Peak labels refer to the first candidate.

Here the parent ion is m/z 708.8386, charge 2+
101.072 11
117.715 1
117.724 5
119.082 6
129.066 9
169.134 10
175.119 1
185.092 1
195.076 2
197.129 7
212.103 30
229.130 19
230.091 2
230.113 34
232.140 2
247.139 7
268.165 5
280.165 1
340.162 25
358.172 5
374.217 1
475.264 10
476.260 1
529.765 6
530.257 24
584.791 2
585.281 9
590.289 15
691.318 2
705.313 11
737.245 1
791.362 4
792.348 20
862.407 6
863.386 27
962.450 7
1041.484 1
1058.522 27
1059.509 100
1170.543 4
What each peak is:
y1+ 175.119
y2+ 232.140
y4+ 374.217
y5+ 475.264
y6+ 590.289
y7+ 705.313
y8+ 792.348
y9+ 863.386
y10+ 962.450
y11+ 1059.509
y11++ 530.257
b2+ 129.066
b3+ 230.113
b4+ 358.172
y12-NH3+ 1170.543
y12-H2O++ 585.281
b3-H2O+ 212.103
b4-H2O+ 340.162
a2+ 101.072
PV-CO internal 169.134
PV internal 197.129
PVA internal 268.165
Possible identities: {"GATQPVASN[+0.9840]DTAAGR": "99%"}
Modified residues: deamidation on N9; Calculated mass: 1415.6641 Da; Precursor mass error: -1.0 ppm; Bond coverage: 12 of 14; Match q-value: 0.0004; Observed mass: 1415.663 Da

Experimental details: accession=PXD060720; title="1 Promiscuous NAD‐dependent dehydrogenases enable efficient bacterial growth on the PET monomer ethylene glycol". Species: Paracoccus denitrificans SD1. The study asks which enzymes let Paracoccus denitrificans grow on the PET monomer ethylene glycol. Label-free whole-cell proteomics compared cells grown on ethylene glycol with cells grown on glyoxylate, and also profiled laboratory-evolved strains grown on ethylene glycol. Digestion: trypsin. MS/MS on Orbitrap Exploris 480, fragmentation by HCD.